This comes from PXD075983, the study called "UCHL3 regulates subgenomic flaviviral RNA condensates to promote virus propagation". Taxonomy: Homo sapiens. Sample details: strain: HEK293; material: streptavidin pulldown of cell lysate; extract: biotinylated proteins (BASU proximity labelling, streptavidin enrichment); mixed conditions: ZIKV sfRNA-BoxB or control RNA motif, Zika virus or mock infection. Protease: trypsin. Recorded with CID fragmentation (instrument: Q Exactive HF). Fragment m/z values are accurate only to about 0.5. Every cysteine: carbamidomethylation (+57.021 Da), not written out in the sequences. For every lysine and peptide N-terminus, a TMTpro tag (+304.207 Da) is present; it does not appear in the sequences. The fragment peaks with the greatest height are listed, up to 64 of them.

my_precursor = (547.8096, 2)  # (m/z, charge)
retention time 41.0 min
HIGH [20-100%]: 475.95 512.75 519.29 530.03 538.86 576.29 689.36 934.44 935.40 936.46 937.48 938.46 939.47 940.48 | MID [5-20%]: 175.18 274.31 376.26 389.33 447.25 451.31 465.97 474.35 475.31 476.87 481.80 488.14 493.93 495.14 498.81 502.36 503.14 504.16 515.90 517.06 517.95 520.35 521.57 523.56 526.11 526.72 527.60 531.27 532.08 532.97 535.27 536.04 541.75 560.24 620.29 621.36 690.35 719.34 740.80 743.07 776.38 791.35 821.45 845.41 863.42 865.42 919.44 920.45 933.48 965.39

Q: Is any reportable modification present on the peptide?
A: No modification to report.

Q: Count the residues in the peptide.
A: 8 amino acid residues.

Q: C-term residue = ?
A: R (arginine).

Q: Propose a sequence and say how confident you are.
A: AAELSSGR (0.99)

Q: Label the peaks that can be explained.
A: precursor-H2O²⁺ at 538.86, y5 at 519.29, b3 at 576.29, b4 at 689.36, y7 at 719.34, b1 at 376.26, y5 M+1 at 520.35, b5 at 776.38, b7 at 920.45, b2 at 447.25, b4 M+1 at 690.35, b6 at 863.42, b6-H2O at 845.41, y1 at 175.18

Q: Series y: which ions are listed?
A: y1, y5 and y7.

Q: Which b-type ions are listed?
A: b1, b2, b3, b4, b5, b6 and b7.

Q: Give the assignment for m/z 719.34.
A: m/z 719.34 corresponds to y7, i.e. the last 7 residues (AELSSGR), charge 1+.

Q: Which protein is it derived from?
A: S phase cyclin A-associated protein in the endoplasmic reticulum (SCAPER, Q9BY12), residues 768 to 775.